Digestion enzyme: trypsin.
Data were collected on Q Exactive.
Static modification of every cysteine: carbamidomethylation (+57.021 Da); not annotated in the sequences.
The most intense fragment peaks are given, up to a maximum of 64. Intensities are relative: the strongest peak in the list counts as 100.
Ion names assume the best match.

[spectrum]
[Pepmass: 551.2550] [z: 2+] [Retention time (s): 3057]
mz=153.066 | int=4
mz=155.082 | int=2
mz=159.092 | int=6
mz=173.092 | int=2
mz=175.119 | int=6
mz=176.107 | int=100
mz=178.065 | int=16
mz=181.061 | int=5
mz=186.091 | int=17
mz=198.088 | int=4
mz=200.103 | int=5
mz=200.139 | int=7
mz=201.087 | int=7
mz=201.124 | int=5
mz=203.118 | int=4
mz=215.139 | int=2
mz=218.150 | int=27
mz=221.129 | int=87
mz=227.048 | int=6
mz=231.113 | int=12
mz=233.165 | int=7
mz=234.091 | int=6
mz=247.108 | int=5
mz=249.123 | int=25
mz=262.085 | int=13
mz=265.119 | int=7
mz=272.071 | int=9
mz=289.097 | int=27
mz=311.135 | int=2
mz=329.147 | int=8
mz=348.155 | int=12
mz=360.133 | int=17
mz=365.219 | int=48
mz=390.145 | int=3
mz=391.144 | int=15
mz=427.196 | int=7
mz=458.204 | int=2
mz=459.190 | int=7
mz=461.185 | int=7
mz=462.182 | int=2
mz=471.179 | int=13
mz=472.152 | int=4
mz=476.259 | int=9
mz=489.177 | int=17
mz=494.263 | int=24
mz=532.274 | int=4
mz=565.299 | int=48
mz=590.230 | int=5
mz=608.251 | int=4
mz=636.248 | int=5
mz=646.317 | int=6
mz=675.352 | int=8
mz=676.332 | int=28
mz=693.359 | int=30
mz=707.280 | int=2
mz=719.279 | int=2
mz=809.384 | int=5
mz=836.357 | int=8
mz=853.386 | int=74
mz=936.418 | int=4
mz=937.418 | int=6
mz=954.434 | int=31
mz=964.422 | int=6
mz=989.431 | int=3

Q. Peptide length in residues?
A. It has 9 residues.

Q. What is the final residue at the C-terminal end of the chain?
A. K, lysine.

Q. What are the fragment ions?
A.
173.092  internal AE-CO
200.103  internal QA
200.139  y2-H2O
201.087  internal AE
201.124  y2-NH3
218.150  y2
221.129  a2
231.113  b2-H2O
234.091  internal TC-CO
249.123  b2
262.085  internal TC
289.097  internal CQ
311.135  internal QAE-H2O
329.147  internal QAE
348.155  internal AEF
360.133  internal CQA
365.219  y3
390.145  internal TCQ
391.144  b3-H2O
427.196  y7^2
461.185  internal TCQA
489.177  internal CQAE
494.263  y4
565.299  y5
608.251  b5
675.352  y6-H2O
676.332  y6-NH3
693.359  y6
719.279  b6-H2O
836.357  y7-NH3
853.386  y7
936.418  y8-H2O
937.418  y8-NH3
954.434  y8

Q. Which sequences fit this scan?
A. {"FTCQAEFAK": "very high, 99%"}

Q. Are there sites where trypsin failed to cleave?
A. None present.

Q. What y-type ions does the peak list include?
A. y2, y3, y4, y5, y6, y7 and y8.